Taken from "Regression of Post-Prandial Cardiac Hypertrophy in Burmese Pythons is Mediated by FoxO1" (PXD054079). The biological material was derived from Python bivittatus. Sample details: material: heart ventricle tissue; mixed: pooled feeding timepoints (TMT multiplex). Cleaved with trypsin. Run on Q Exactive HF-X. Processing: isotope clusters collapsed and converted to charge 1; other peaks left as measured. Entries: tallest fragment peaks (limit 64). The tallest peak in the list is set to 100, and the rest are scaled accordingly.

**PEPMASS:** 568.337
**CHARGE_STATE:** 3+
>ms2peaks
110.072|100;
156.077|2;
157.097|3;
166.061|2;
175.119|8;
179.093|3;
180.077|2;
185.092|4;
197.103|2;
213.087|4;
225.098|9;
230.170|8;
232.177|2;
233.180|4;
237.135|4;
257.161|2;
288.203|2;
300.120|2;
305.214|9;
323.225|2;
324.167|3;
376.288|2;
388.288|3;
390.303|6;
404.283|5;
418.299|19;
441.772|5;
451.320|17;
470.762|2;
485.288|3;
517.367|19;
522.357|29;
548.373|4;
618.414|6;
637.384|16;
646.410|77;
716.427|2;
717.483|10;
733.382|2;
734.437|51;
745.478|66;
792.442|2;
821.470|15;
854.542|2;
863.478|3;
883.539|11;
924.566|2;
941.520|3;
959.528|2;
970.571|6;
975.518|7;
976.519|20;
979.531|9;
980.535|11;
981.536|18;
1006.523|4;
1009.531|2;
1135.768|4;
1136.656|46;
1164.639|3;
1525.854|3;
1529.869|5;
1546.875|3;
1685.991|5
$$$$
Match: (tmtpro)-LVEVHSPDAK(tmtpro)
ID confidence: very strong
Calculated mass: 1701.9911 Da
Explained intensity: 68%
Bonds covered: 9 of 9
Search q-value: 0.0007
Taxon: Python bivittatus
Neutral mass: 1701.989 Da
Order taken from the database: none
Ion assignments:
imm. H	110.07
internal SP-CO	157.10
internal SP	185.09
internal HS-CO	197.10
internal PD	213.09
internal HS	225.10
internal VH	237.14
internal SPD	300.12
intact tag	305.21
internal VHS	324.17
a1	390.30
b1	418.30
b5++	441.77
y1	451.32
y6-H2O++	470.76
b6++	485.29
b2	517.37
y2	522.36
a3	618.41
y3	637.38
b3	646.41
y4-H2O	716.43
a4	717.48
y4	734.44
b4	745.48
y5	821.47